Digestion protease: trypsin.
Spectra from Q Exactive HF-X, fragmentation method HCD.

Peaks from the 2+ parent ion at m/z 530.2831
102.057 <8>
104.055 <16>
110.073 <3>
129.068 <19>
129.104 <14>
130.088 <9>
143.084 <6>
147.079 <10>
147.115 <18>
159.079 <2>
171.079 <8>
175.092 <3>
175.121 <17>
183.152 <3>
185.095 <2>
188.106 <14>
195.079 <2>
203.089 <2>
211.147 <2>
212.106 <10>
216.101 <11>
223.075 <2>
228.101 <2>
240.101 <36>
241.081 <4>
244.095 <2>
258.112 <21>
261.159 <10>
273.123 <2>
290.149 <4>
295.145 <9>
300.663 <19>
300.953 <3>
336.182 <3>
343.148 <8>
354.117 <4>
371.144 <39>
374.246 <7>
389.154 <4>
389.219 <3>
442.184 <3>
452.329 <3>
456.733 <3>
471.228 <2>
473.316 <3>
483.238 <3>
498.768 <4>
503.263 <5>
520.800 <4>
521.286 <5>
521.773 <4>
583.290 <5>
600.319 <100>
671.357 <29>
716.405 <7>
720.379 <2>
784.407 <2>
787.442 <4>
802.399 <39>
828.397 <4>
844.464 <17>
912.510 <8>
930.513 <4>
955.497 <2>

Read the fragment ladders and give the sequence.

Neutral precursor mass: 1058.552 Da, from m/z 530.2831 at charge 2+.

y series, C-terminal residue first, counted from water plus a proton (19.018):
y1 147.115: +128.097 = K
y2 261.159: +114.044 = N
y3 374.246: +113.087 = L/I
y4 473.316: +99.070 = V
y6 716.405: +243.089 = a gap that fits D + Q, or E + N, or G + W (order open)
y7 787.442: +71.037 = A
y8 844.464: +57.022 = G
Last y ion to whole peptide (MH+): 215.09 = a gap that fits N + T, or Q + S (order open)

The b series is read from the N-terminus and starts from a proton (1.007):
b2 216.101: +215.094 = a gap that fits N + T, or Q + S (order open)
b3 273.123: +57.022 = G

The steps fix (215.094 Da)GA(243.089 Da)VLNK, where a mass stands for residues that they leave open. L is written for L/I.

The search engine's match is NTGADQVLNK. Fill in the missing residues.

- NT: calculated 215.091, observed 215.094
- DQ: calculated 243.086, observed 243.089
Total: 1058.536 Da calculated, 1058.552 Da from the precursor.

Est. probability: 99%
Fragment ions: y1-H2O 129.104, y1-NH3 130.088, y1 147.115, a2 188.106, b2 216.101, y2 261.159, b3 273.123, y3 374.246, y4 473.316, prec-NH3 2+ 521.773, y6 716.405, y7 787.442, y8 844.464
Apparently also in the isolation window: EQMAPNVDR, charge 2, m/z 530.26; its peaks: y1 175.121, b2 258.112, y2 290.149, b3 389.154, y3 389.219, y4 503.263, y5 600.319, y6 671.357, y7 802.399